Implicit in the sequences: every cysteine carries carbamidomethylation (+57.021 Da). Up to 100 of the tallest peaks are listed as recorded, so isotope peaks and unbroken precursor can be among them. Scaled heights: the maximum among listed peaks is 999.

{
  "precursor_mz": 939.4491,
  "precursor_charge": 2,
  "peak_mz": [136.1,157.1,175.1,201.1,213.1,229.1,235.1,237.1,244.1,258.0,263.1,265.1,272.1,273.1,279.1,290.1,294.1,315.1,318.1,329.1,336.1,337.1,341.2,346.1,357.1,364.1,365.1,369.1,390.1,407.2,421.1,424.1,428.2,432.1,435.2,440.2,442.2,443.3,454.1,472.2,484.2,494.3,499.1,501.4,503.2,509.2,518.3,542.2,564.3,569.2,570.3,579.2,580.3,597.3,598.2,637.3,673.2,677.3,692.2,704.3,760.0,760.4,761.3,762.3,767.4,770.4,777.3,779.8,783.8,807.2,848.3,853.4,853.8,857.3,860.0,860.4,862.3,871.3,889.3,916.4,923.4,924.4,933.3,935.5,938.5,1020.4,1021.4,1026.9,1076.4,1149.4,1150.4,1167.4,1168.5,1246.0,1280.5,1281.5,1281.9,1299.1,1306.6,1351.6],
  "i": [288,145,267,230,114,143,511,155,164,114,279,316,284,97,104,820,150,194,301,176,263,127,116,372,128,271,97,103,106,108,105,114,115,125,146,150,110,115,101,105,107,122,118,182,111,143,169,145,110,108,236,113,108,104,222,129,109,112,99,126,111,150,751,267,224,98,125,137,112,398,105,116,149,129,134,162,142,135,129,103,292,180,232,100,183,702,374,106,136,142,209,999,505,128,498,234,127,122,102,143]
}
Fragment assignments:
1167.4	y11
290.1	y2
761.3	y7
1020.4	y10
235.1	a2
1168.5	y11 iso1
1280.5	y12
1021.4	y10 iso1
346.1	b3-H2O
272.1	y2-H2O
263.1	b2
364.1	b3
762.3	y7 iso1
175.1	y1
336.1	a3
570.3	a5
1281.5	y12 iso1
933.3	y9
598.2	b5
1150.4	y11-NH3
518.3	y4
157.1	y1-H2O
1351.6	y13
509.2	b4-H2O
704.3	y6
499.1	a4
916.4	y9-NH3
365.1	b3 iso1
Candidate sequences:
1. YVTYAIFSGDGSVLDDR, 0.99
PTMs: none
Elemental formula: C84H124N20O29
Monoisotopic mass: 1876.8843 Da
Precursor error: -0.4 ppm
Bond coverage: 12 of 16
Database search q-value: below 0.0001
Protein match: Phycocyanin, beta subunit (Tery_5049, Q10UW7)
Species: Trichodesmium erythraeum

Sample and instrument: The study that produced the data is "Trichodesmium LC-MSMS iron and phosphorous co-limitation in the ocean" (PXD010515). The sample derives from Trichodesmium erythraeum IMS101. Digested with trypsin. Data were collected on Orbitrap Fusion. Fragments were measured at unit resolution, so match them within 0.5 m/z.